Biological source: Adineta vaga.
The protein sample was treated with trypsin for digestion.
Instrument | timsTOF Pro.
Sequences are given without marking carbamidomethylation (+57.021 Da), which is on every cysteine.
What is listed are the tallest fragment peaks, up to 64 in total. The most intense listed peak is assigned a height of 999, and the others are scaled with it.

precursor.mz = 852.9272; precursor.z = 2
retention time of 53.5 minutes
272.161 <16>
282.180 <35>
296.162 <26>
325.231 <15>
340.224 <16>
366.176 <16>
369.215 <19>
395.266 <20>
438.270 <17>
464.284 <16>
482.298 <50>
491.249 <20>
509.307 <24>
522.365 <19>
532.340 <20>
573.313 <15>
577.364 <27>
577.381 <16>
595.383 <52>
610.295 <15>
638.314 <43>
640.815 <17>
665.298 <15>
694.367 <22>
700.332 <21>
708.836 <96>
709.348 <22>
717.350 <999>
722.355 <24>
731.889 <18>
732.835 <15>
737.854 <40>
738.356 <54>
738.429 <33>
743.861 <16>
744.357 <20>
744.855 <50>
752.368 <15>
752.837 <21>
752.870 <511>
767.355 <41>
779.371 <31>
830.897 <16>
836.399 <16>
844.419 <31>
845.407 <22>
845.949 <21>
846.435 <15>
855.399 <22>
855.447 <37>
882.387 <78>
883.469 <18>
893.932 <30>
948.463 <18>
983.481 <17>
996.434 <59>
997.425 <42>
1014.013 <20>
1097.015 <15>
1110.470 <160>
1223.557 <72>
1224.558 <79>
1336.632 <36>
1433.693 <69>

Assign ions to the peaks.
mz,ion
491.25,y4
638.31,y5
767.36,y6
882.39,y7
996.43,y8
1110.47,y9
1223.56,y10
1336.63,y11
1433.69,y12
717.35,y12^2+
752.87,y13^2+
272.16,b3
369.22,b4
482.30,b5
595.38,b6
708.84,y12-NH3^2+
743.86,y13-H2O^2+
744.36,y13-NH3^2+
464.28,b5-H2O
844.42,precursor-NH3^2+
282.18,int(APL)
395.27,int(APLL)
438.27,int(PLLN)
1224.56,y10 isotope

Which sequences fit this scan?
TVAPLLNNDEFNETK
Estimated confidence: 0.99
Not ruled out: -